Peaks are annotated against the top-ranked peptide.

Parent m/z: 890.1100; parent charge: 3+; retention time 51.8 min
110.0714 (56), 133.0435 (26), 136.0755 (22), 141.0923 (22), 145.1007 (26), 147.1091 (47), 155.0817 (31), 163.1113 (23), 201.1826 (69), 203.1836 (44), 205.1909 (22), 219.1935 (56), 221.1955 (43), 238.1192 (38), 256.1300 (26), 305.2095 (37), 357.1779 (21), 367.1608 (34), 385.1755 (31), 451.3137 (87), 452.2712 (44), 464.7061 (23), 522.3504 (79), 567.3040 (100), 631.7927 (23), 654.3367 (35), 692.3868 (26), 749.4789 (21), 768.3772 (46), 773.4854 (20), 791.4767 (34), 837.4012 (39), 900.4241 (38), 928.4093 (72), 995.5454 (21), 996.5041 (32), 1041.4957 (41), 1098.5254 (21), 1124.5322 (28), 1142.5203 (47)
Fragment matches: {"y1": 451.3137, "y2": 522.3504, "y4": 749.4789, "y6": 995.5454, "b2": 567.3040, "b3": 654.3367, "b4": 768.3772, "b5": 928.4093, "b6": 1041.4957, "b7-H2O": 1124.5322, "internal TPG-H2O": 238.1192, "internal TPG": 256.1300, "internal TPGT": 357.1779, "immonium C(cam)": 133.0435, "cleaved tag": 305.2095}
Best candidate: [iTRAQ8plex]-FDSNC[Carbamidomethyl]ITPGTEFMDNLAK[iTRAQ8plex]
Match probability: 99%
Modified residues: an iTRAQ 8-plex tag on the N-terminus, carbamidomethylation on C5 and an iTRAQ 8-plex tag on K18
Elemental formula: C102[13C]14H182N28[15N]2O37S2
Error: -2.0 ppm
Bonds covered: 9 of 17
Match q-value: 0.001
Neutral mass: 2667.308 Da

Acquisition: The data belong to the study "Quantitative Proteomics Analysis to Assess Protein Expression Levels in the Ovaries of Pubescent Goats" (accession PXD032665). Species sampled: Capra hircus. Sample conditions: strain: Anhui white goat; material: ovary; itraq mix: prepubertal and pubertal ovaries. Protease for the digest: trypsin. Analysis was carried out on Q Exactive HF.